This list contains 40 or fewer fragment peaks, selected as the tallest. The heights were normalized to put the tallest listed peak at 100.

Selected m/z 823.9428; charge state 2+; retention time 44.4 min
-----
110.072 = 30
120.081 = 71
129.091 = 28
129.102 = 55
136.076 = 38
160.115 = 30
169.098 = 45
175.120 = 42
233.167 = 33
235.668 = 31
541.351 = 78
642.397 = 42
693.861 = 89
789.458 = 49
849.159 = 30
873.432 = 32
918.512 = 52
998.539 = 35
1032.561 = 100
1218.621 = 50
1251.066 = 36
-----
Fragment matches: y1 at 175.12; y5 at 541.35; y6 at 642.40; y7 at 789.46; y8 at 918.51; y9 at 1032.56; y10 at 1218.62; y12 2+ at 693.86; a2 at 233.17; int(PA) at 169.10; imm(F) at 120.08
Interpretation: IFPAWNEFTPGLVR, 0.99
Chemical formula: C80H115N19O19 | Theoretical neutral mass: 1645.8617 Da | Share of listed intensity explained: 65% | Backbone bonds with an ion: 8 of 13 | Measured neutral mass: 1645.871 Da

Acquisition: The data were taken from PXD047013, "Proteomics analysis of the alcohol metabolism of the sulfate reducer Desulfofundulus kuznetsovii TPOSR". Species: Desulfofundulus sp. TPOSR. Experimental condition: strain: TPOSR (DSM 110707); genome: GCF_011393055.1; material: cells; treatment: lactate (20 mM) as electron donor; time: mid-exponential phase. Proteolysis: trypsin. MS instrument: Orbitrap Exploris 480 | fragmentation: HCD.